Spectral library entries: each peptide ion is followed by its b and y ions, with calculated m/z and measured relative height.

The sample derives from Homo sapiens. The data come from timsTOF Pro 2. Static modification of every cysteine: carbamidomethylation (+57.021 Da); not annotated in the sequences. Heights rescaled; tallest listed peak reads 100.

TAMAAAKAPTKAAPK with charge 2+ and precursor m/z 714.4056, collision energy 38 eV
244.166	65	y2
304.133	100	b3
315.203	61	y3
375.170	56	b4
446.207	50	b5
514.335	45	y5
517.244	45	b6
615.382	11	y6
645.339	34	b7
712.435	38	y7
716.376	67	b8
783.472	25	y8
911.567	47	y9
982.604	11	y10
1053.641	36	y11
1124.679	28	y12
1184.646	41	b13

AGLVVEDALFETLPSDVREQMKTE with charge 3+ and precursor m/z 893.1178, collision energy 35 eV
242.150	62	b3
341.218	33	b4
440.287	61	b5
508.244	8	y4
510.761	32	y8++
569.329	34	b6
660.317	89	y11++
684.356	27	b7
716.859	31	y12++
755.393	20	b8
767.383	38	y13++
831.904	31	y14++
868.477	35	b9
905.438	42	y15++
921.446	29	y7
961.980	27	y16++
997.499	27	y17++
1015.546	7	b10
1020.514	9	y8
1021.526	9	b19++
1055.012	83	y18++
1085.555	37	b20++
1119.533	53	y19++
1144.589	16	b11
1169.068	100	y20++
1215.123	7	b22++
1218.602	22	y21++
1245.636	30	b12
1319.626	7	y11
1432.710	21	y12

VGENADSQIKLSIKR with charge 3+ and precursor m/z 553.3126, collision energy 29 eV
286.140	27	b3
372.758	12	y6++
416.298	19	y3
503.330	8	y4
536.846	29	y9++
594.359	23	y10++
616.414	33	y5
629.878	43	y11++
686.899	21	y12++
742.409	18	b14++
744.509	23	y6
779.931	100	y14++
801.337	15	b8
857.593	11	y7
985.652	8	y8
1072.684	26	y9
1187.711	4	y10

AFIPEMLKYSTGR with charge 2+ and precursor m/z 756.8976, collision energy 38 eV
219.113	57	b2
332.197	43	b3
420.220	59	y4
583.283	75	y5
711.378	22	y6
824.462	47	y7
955.503	27	y8
1181.598	100	y10
1294.682	86	y11